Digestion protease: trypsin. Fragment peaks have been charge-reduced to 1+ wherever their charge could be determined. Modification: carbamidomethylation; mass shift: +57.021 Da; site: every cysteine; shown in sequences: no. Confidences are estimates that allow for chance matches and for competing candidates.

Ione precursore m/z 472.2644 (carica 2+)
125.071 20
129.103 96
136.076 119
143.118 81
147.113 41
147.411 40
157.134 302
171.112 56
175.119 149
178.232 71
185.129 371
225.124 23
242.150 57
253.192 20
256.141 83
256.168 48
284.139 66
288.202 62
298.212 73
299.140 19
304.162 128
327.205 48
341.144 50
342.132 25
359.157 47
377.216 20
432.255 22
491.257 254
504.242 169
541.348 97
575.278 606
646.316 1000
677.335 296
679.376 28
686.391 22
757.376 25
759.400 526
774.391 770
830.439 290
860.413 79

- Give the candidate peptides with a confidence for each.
  LAIAAAEER
Chance of being right: 99%
Other possibilities: nothing close

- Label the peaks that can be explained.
  157.134 (a2), 175.119 (y1), 185.129 (b2), 256.168 (int. AIA), 298.212 (b3), 304.162 (y2), 327.205 (int. AIAA), 504.242 (y4), 575.278 (y5), 646.316 (y6), 759.400 (y7), 830.439 (y8)

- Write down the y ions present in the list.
  y1, y2, y4, y5, y6, y7 and y8.

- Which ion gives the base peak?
  m/z 646.316 = y6; the last 6 residues (AAAEER), charge 1+.

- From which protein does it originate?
  SFRICE_019526 (LOC118268857, A0A2H1VDG5, Spodoptera frugiperda), residues 333 to 341 (other genes whose proteins hold it: 1).

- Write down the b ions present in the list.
  b2 and b3.